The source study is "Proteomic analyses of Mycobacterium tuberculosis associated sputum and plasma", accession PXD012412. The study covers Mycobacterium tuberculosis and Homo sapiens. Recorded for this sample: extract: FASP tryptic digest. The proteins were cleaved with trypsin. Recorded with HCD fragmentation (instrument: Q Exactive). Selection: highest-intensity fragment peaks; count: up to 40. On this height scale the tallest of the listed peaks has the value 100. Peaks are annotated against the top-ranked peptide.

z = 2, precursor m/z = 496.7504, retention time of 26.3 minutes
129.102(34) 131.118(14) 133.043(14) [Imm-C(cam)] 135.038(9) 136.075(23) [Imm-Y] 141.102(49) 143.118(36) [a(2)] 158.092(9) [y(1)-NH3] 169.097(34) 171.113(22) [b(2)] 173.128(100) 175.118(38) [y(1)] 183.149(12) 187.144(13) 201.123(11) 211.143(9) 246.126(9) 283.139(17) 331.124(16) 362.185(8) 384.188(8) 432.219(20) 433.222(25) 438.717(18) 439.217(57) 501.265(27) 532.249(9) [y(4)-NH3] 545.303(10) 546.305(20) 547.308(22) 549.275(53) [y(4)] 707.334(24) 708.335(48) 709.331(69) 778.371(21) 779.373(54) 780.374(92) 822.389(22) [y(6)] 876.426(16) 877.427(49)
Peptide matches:
- AVLC[Carbamidomethyl]PYNR: uncertain
Measured neutral mass: 991.486 Da